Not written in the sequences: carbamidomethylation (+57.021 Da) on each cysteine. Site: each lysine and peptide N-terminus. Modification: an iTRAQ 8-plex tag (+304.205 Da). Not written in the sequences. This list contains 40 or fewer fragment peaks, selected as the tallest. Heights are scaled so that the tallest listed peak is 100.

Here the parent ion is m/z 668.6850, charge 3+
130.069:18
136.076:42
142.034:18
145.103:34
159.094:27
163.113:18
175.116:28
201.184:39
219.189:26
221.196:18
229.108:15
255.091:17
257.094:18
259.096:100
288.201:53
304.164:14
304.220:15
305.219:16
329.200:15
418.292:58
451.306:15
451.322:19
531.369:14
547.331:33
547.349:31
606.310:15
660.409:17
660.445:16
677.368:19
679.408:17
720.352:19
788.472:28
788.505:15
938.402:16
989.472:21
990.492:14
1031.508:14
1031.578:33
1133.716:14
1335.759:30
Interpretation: LELQLNPGDSVMDIR
Confidence: 90%
Lower-ranked matches: none
Mods: only the fixed ones
Elemental formula: C79[13C]7H146N23[15N]O28S
Theoretical neutral mass: 2003.0664 Da
Residues whose order the peaks leave open: L5-N6, P7-D9, S10-D13
Matched peaks:
m/z 175.116: y1
m/z 288.201: y2
m/z 418.292: b1
m/z 547.331: b2
m/z 660.409: b3
m/z 720.352: y6
m/z 788.472: b4
m/z 989.472: y9

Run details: Sample from Arachis hypogaea. Protease for the digest: trypsin. Tandem mass spectra were obtained on TripleTOF 5600.